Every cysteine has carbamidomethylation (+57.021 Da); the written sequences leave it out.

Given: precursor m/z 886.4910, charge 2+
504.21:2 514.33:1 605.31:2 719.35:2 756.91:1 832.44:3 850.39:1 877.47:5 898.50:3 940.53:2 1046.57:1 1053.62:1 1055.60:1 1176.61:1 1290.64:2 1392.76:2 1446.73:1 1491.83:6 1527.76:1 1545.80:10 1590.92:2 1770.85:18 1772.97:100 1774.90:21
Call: LLVGVDEK[+86.0368]LNTEDIK (0.90)
Elemental formula: C78H134N18O28
Monoisotopic mass: 1770.9615 Da
Source protein: ATP-citrate synthase (Acly, Q91V92)
Protein's organism: Mus musculus
Marked peaks: 1545.80 is y13; 877.47 is parent-H2O^2; 832.44 is y7; 719.35 is y6; 1290.64 is y10; 605.31 is y5; 940.53 is b8; 1053.62 is b9; 1446.73 is y12; 1046.57 is y8

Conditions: Species of origin: Mus musculus. The sample was digested using trypsin. MS used: timsTOF Pro. Processing: isotope clusters collapsed and converted to charge 1; other peaks left as measured.